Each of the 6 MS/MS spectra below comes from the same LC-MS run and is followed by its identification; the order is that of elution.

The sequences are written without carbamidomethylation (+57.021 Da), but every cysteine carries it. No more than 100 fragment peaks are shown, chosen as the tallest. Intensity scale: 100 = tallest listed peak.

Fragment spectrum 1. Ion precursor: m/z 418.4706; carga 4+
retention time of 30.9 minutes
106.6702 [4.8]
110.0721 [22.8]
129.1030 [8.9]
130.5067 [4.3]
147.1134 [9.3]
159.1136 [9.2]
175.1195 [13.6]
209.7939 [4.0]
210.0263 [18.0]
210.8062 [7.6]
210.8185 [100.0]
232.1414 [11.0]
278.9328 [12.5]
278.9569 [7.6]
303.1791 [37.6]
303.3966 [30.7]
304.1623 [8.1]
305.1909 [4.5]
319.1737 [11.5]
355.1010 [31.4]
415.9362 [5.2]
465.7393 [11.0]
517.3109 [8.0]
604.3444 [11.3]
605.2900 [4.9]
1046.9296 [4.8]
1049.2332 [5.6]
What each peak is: y1 at 175.1195, y2 at 232.1414, y3 at 319.1737, y5 at 517.3109, y6 at 604.3444, b7++ at 465.7393, immonium H at 110.0721
Top hit: RRVEHHDHSVVSGR [0.90]
Chemical formula: C68H111N29O21; Precursor error: +1.4 ppm; Explained intensity: 22%; Bonds covered: 6 of 13; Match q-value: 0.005; Neutral mass: 1669.853 Da

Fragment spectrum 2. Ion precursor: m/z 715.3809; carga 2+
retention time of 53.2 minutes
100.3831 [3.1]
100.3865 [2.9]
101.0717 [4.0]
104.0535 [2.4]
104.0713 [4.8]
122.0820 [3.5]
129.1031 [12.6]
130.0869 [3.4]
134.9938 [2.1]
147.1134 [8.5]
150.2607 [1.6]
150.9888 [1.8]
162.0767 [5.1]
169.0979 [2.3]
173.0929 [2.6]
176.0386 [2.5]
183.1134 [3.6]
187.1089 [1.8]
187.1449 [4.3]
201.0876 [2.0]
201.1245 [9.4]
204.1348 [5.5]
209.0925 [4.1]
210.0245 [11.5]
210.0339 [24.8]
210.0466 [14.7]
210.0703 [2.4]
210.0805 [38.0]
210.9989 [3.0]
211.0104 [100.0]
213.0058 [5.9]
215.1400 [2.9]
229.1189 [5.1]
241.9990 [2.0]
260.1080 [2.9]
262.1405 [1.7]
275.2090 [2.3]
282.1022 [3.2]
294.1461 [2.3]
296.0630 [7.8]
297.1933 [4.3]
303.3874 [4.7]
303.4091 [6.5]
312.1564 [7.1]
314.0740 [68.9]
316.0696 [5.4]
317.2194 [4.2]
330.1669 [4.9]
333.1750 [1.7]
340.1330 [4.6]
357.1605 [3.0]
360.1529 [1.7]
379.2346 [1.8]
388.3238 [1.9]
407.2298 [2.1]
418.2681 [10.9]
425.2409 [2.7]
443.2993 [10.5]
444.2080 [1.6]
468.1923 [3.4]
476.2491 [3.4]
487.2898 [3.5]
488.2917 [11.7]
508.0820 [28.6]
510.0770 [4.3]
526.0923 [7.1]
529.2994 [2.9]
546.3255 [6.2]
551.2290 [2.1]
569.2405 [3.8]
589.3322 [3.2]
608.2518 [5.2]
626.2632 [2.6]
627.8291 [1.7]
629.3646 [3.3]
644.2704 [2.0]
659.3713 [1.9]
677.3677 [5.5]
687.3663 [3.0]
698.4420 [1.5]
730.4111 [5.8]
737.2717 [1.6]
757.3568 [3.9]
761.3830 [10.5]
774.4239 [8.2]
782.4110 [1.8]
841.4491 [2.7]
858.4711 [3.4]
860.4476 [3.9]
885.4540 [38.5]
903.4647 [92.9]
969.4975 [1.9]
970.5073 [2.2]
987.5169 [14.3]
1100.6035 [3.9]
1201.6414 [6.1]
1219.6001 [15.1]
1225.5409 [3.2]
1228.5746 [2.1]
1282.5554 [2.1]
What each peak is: y1 at 147.1134, y2 at 275.2090, y4 at 443.2993, y6 at 629.3646, y7 at 730.4111, y8 at 858.4711, y9 at 987.5169, y10 at 1100.6035, y11 at 1201.6414, b2 at 229.1189, b3 at 330.1669, y1-H2O at 129.1031, y1-NH3 at 130.0869, y8-NH3 at 841.4491, y9-H2O at 969.4975, b3-H2O at 312.1564, b4-H2O at 425.2409, a2 at 201.1245, immonium Q at 101.0717, y9-H2O 13C at 970.5073
Top hit: EVTIEQTGEPAKK [0.90]
Chemical formula: C61H104N16O23; Precursor error: +0.9 ppm; Explained intensity: 14%; Bonds covered: 9 of 12; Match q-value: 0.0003; Neutral mass: 1428.747 Da

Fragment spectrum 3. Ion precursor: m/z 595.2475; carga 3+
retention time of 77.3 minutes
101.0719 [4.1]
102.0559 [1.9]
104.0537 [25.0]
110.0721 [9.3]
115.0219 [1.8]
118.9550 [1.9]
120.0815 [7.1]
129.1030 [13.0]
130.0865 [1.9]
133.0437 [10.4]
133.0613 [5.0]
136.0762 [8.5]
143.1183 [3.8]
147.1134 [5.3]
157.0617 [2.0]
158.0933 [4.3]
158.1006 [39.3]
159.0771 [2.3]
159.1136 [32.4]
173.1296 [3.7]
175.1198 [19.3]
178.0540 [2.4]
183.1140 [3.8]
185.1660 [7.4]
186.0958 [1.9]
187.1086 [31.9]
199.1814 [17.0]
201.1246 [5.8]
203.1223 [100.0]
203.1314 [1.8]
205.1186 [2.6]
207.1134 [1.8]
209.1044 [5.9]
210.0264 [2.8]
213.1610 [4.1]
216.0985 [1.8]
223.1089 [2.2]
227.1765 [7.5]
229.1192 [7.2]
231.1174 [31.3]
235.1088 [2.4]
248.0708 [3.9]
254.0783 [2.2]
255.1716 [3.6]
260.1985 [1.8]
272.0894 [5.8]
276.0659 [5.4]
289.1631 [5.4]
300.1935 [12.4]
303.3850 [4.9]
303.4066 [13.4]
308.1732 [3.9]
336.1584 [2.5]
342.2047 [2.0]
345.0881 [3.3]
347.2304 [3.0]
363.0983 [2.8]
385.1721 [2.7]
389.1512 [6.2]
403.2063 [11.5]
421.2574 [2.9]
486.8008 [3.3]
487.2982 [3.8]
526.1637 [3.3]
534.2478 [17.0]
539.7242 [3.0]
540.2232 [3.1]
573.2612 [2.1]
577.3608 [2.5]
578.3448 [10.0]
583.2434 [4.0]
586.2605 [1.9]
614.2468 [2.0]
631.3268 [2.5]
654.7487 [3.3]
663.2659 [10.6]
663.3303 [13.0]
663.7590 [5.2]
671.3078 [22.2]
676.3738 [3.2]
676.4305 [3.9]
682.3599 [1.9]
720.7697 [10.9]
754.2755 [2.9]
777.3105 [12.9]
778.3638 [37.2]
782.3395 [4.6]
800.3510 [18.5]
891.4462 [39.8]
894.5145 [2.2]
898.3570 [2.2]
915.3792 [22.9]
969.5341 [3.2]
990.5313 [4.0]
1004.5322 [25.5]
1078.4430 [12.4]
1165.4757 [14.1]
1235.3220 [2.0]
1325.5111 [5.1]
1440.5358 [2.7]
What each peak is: y1 at 175.1198, y2 at 289.1631, y3 at 403.2063, y4 at 534.2478, y5 at 671.3078, y5++ at 336.1584, y6 at 800.3510, y7 at 915.3792, y8 at 1078.4430, y8++ at 539.7242, y9 at 1165.4757, y9++ at 583.2434, y10 at 1325.5111, y11 at 1440.5358, y11++ at 720.7697, y12++ at 777.3105, b2 at 231.1174, y1-NH3 at 158.0933, y6-H2O at 782.3395, y7-NH3 at 898.3570, y10-NH3++ at 654.7487, a2 at 203.1223, int. VL-CO at 185.1660, int. LD-CO at 201.1246, int. VL at 213.1610, int. LD at 229.1192, int. CS at 248.0708, int. DC at 276.0659, int. DCS-H2O at 345.0881, int. DCS at 363.0983, int. LDC at 389.1512, int. DCSY at 526.1637, immonium E at 102.0559, immonium M at 104.0537, immonium H at 110.0721, immonium C(cam) at 133.0437, immonium Y at 136.0762, y8++ 13C at 540.2232
Top hit: MVLDCSYDEHMNNR [0.99]
Chemical formula: C71H110N22O26S3; Precursor error: +4.6 ppm; Explained intensity: 49%; Bonds covered: 12 of 13; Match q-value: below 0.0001; Neutral mass: 1782.721 Da
Probably co-isolated: SVIIDSNDSLK, charge 2, m/z 595.82; its peaks: y1 at 147.1134, b2 at 187.1086, y2 at 260.1985, b3 at 300.1935, y3 at 347.2304, y6 at 663.3303, y7 at 778.3638, y8 at 891.4462, y9 at 1004.5322

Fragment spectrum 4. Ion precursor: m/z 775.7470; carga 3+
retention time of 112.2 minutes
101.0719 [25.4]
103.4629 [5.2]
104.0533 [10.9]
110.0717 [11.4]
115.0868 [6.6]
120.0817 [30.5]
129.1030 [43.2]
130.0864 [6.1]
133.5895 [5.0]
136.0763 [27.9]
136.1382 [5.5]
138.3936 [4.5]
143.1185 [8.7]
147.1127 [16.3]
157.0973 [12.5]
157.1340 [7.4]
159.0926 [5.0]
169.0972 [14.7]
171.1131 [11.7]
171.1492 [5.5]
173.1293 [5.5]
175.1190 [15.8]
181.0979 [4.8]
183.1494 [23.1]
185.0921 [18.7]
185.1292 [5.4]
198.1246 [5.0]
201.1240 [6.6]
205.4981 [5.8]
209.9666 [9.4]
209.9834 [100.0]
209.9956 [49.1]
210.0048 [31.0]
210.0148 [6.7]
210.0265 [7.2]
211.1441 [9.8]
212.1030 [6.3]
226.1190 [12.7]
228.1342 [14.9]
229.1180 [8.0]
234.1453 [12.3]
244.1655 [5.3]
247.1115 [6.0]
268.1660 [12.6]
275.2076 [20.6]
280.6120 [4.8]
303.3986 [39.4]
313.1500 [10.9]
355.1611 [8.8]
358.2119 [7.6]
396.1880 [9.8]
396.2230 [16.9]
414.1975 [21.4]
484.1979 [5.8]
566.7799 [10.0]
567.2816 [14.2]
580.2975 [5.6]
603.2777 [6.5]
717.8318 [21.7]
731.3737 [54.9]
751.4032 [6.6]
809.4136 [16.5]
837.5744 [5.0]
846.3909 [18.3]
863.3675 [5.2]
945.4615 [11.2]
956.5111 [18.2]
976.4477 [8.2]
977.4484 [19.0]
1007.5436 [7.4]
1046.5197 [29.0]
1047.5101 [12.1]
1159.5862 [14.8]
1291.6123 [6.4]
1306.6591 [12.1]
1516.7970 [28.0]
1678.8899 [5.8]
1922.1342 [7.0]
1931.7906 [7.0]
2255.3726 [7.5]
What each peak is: y1 at 147.1127, y2 at 234.1453, y6 at 731.3737, y7 at 846.3909, y8 at 945.4615, y9 at 1046.5197, y10 at 1159.5862, y10++ at 580.2975, y11 at 1306.6591, y13 at 1516.7970, y17++ at 956.5111, b2 at 185.0921, b3 at 313.1500, b4 at 414.1975, b8 at 809.4136, y1-H2O at 129.1030, y1-NH3 at 130.0864, b4-H2O at 396.1880, a2 at 157.0973, int. PAV at 268.1660, int. PIF at 358.2119, int. PAVQ at 396.2230, immonium Q at 101.0719, immonium F at 120.0817
Top hit: SPQTPAVQPIFITVDPERDSK [0.99]
Chemical formula: C103H165N27O34; Precursor error: +7.7 ppm; Explained intensity: 39%; Bonds covered: 12 of 20; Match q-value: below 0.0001; Neutral mass: 2324.219 Da

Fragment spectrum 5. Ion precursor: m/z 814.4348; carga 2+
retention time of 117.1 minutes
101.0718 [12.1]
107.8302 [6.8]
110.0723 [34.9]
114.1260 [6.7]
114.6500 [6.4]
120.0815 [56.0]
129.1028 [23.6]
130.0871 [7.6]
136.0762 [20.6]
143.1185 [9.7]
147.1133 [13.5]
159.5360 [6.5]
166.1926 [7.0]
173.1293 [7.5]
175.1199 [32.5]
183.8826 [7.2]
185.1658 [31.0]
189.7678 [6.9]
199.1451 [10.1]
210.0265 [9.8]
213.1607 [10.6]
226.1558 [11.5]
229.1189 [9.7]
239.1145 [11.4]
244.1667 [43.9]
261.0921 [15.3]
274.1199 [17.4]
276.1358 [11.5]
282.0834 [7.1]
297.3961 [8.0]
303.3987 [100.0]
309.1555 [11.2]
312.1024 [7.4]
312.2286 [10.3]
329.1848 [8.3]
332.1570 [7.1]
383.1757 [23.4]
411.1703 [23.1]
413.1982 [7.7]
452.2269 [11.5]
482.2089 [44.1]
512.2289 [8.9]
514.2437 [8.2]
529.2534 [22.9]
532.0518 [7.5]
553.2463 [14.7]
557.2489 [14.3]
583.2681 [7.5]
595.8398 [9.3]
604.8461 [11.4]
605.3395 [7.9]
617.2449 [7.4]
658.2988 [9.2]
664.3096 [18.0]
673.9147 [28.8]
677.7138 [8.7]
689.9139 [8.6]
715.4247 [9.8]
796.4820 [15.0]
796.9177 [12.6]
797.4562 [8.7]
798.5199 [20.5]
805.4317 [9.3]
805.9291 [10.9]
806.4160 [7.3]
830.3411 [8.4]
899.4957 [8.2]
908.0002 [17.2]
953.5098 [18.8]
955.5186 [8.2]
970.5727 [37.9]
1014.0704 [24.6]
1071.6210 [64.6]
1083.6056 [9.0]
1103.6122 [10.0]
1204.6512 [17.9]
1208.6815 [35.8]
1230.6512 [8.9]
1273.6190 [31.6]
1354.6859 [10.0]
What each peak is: y1 at 175.1199, y7 at 798.5199, y9 at 970.5727, y10 at 1071.6210, y11 at 1208.6815, y11++ at 604.8461, b5 at 557.2489, b6 at 658.2988, b8 at 830.3411, b13 at 1354.6859, y11-H2O++ at 595.8398, b3-H2O at 274.1199, a5 at 529.2534, p-H2O++ at 805.4317, p-NH3++ at 805.9291, int. FQH at 413.1982, int. FQHT at 514.2437, immonium Q at 101.0718, immonium H at 110.0723, immonium F at 120.0815
Top hit: GSFQHTGDNLLALVR [0.90]
Chemical formula: C71H114N22O22; Precursor error: +4.4 ppm; Explained intensity: 33%; Bonds covered: 6 of 14; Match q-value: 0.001; Neutral mass: 1626.855 Da

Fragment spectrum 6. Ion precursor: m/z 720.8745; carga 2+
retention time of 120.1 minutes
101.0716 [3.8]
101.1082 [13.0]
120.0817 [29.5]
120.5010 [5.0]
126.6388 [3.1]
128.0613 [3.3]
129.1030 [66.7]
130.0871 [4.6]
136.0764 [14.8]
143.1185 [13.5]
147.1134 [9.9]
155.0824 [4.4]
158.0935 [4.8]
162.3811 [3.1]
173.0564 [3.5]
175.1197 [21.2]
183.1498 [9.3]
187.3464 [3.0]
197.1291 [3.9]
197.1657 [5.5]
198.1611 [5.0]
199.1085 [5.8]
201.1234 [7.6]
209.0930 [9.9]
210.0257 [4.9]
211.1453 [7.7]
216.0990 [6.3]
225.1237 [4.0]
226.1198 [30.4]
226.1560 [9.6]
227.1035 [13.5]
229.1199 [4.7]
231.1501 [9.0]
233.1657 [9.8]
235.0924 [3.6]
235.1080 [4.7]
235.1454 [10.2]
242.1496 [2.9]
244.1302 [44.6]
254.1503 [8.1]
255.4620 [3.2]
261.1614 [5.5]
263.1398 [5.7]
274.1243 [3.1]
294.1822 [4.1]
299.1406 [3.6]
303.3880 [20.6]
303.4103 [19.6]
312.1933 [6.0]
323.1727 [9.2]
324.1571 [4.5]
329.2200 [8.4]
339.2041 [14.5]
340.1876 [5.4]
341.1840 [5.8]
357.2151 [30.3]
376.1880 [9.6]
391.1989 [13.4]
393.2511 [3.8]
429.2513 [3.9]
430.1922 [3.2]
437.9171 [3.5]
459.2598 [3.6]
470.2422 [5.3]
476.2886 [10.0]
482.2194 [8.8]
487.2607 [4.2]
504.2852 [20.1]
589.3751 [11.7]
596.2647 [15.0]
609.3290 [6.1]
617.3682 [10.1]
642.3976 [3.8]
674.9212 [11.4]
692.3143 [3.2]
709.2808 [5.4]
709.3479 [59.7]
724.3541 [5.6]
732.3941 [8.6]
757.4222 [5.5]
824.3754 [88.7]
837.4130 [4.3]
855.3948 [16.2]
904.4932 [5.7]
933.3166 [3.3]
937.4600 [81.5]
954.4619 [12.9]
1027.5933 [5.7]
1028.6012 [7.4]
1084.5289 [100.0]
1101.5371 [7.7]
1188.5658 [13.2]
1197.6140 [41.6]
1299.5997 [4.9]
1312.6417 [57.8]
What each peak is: y1 at 175.1197, y3 at 482.2194, y4 at 596.2647, y5 at 709.3479, y6 at 824.3754, y7 at 937.4600, y8 at 1084.5289, y9 at 1197.6140, y10 at 1312.6417, b2 at 244.1302, b3 at 357.2151, b4 at 504.2852, b5 at 617.3682, b6 at 732.3941, y1-NH3 at 158.0935, b2-H2O at 226.1198, b2-NH3 at 227.1035, b3-H2O at 339.2041, b3-NH3 at 340.1876, b4-NH3 at 487.2607, b9-H2O at 1101.5371, a1 at 101.1082, a3 at 329.2200, a4 at 476.2886, a5 at 589.3751, int. DI-CO at 201.1234, int. DI at 229.1199, int. IF-CO at 233.1657, int. IF at 261.1614, int. DIF at 376.1880, immonium F at 120.0817
Top hit: KDIFIDLNCFR [0.99]
Chemical formula: C65H101N17O18S; Precursor error: +7.9 ppm; Explained intensity: 62%; Bonds covered: 9 of 10; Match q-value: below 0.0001; Neutral mass: 1439.734 Da

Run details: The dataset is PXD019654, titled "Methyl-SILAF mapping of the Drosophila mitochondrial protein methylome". The sample was obtained from Drosophila melanogaster. The protease used was trypsin. The spectra were recorded with HCD fragmentation.